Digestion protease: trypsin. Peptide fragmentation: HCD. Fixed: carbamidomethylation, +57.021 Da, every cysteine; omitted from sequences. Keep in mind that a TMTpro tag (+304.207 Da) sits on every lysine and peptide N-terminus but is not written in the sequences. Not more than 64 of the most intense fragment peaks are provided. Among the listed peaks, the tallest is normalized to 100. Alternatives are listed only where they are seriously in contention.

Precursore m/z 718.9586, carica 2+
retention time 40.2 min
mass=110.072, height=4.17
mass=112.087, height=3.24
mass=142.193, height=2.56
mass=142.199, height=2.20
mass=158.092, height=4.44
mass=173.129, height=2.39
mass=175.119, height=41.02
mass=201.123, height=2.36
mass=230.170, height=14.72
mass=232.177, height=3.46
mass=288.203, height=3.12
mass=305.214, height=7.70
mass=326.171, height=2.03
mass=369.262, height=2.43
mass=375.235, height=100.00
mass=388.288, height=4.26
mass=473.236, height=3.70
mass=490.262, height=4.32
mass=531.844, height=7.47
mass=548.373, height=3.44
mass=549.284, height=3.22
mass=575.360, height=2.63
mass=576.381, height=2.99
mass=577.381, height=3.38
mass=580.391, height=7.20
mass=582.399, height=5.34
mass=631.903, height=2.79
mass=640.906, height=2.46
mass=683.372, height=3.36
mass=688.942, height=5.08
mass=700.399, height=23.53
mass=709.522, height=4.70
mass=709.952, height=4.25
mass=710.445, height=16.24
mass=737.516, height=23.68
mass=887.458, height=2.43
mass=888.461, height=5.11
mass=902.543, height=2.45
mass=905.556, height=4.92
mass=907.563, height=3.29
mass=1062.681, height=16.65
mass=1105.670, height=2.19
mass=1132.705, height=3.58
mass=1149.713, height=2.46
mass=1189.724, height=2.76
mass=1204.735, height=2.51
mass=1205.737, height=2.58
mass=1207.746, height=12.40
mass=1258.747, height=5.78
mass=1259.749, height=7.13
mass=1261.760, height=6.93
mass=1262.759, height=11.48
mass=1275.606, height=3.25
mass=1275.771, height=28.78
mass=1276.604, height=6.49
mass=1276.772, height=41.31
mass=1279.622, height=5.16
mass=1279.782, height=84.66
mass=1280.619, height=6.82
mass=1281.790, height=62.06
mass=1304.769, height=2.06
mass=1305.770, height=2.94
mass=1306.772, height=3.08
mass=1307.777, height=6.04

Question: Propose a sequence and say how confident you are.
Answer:
#1 KPIDSLR (confidence 95%)

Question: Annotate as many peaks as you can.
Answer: 375.235 = y3; 175.119 = y1; 737.516 = b1; 700.399 = y6; 1062.681 = b4; 710.445 = parent-NH3(2+); 305.214 = whole tag; 531.844 = b4(2+); 709.522 = a1; 158.092 = y1-NH3; 490.262 = y4; 709.952 = parent-H2O(2+); 473.236 = y4-NH3; 683.372 = y6-NH3; 112.087 = immonium R-NH3; 288.203 = y2; 631.903 = b6(2+); 575.360 = b5(2+); 1149.713 = b5; 326.171 = internal PID

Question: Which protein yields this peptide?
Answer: Serine/arginine repetitive matrix protein 2 (SRRM2, Q9UQ35, Homo sapiens), residues 2680 to 2686.